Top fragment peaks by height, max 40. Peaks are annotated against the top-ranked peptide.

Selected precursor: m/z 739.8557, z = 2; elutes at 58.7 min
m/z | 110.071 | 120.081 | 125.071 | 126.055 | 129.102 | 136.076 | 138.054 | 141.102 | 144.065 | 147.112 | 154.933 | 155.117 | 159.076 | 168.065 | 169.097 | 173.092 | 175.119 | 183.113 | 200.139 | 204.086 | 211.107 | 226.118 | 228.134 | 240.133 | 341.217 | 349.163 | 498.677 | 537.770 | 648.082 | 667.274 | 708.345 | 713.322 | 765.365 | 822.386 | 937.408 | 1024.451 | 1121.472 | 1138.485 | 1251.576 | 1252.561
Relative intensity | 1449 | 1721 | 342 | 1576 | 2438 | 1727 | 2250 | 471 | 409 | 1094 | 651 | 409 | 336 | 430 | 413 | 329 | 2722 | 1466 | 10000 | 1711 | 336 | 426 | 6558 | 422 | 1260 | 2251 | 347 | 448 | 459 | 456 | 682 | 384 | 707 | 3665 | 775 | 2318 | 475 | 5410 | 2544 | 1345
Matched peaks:
175.12: y1
349.16: y2
708.35: y5
765.37: y6
822.39: y7
937.41: y8
1024.45: y9
1138.49: y10
1251.58: y11
228.13: b2
341.22: b3
1121.47: y10-NH3
211.11: b2-NH3
200.14: a2
136.08: Imm-Y
Best match: NIINSDGGPYVC[Propionamide]R
Chance of being right: 0.99
Other contenders: none close
Share of listed intensity explained: 66%
Bonds covered: 9 of 12
Source protein: Neural cell adhesion molecule 2 (NCAM2, O15394)
Species: Homo sapiens
Neutral mass: 1477.697 Da
Order taken from the database: N1-I2, P9-V11

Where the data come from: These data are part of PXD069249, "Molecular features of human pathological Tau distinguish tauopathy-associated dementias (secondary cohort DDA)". Sample from Homo sapiens. Sample conditions: material: brain tissue, Brodmann area 39; extract: sarkosyl-insoluble fraction; clinical group: corticobasal degeneration. Proteins were subjected to digestion with trypsin. MS2 spectra: HCD, acquired on Q Exactive HF.